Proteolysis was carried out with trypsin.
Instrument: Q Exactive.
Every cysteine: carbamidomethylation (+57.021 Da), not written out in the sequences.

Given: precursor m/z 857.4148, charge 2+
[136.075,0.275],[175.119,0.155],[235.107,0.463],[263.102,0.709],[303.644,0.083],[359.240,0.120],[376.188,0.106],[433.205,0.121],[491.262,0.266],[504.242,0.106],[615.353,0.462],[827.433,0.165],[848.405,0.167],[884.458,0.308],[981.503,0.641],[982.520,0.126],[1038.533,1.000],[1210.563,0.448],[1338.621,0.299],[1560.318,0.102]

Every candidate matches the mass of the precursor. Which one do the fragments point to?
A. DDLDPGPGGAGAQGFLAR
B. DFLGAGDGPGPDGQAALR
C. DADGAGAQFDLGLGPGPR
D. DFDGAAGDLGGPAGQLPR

Choice B (DFLGAGDGPGPDGQAALR). Per candidate, the matched b and y ions number 2 for A, 14 for B, 1 for C and 2 for D.

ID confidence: 99%
Fragment matches:
  1038.533 y11
  263.102 b2
  981.503 y10
  235.107 a2
  615.353 y6
  1210.563 y13
  884.458 y9
  1338.621 y15
  491.262 y10^2
  848.405 precursor-H2O^2
  827.433 y8
  175.119 y1
  433.205 b4
  359.240 y3
  504.242 b5
  376.188 b3